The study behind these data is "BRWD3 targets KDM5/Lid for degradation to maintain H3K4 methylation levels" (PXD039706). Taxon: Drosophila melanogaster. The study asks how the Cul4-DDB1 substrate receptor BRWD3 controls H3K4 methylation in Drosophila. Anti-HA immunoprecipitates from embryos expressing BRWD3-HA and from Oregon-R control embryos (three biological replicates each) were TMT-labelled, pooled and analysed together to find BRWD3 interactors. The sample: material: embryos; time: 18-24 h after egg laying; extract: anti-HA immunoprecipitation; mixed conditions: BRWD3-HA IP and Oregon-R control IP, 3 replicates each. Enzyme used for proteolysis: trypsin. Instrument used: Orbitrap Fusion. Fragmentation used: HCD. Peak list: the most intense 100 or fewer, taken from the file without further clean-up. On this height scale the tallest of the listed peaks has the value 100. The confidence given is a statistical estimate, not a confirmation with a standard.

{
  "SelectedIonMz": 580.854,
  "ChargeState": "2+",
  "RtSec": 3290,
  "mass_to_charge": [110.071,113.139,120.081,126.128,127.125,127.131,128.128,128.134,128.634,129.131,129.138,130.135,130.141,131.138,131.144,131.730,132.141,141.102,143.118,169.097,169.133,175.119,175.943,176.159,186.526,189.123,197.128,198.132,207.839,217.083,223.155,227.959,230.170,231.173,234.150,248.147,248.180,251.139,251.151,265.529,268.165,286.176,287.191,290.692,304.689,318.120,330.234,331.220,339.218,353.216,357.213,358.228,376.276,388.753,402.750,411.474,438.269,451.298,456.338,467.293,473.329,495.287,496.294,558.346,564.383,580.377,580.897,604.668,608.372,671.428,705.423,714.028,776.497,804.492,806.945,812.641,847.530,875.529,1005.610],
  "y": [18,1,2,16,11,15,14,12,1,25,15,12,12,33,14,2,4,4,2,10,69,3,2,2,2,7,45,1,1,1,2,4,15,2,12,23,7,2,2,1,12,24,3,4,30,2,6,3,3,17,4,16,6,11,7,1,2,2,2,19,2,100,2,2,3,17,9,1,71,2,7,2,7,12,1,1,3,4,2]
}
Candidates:
1) [TMT6plex]-GAHLPVAPVA [confident, 99%]
Mods: a TMT 6/10/11-plex tag on the N-terminus
Bonds covered: 8 of 9
Residues the ladder does not order: V9-A10
Peak labels:
189.123 y2
286.176 y3
357.213 y4
287.191 b1
358.228 b2
495.287 b3
608.372 b4
705.423 b5
353.216 b5++
804.492 b6
402.750 b6++
875.529 b7
438.269 b7++
268.165 y3-H2O
330.234 a2
467.293 a3
580.377 a4
776.497 a6
847.530 a7
141.102 internal AP-CO
169.097 internal AP
169.133 internal PV-CO
197.128 internal PV
223.155 internal HL-CO
251.151 internal HL
110.071 imm H
230.170 intact tag
126.128 tag reporter
127.125 tag reporter
127.131 tag reporter
128.128 tag reporter
128.134 tag reporter
129.131 tag reporter
129.138 tag reporter
130.135 tag reporter
130.141 tag reporter
131.138 tag reporter
131.144 tag reporter
132.141 tag reporter isotope
198.132 internal PV isotope
231.173 intact tag isotope
496.294 b3 isotope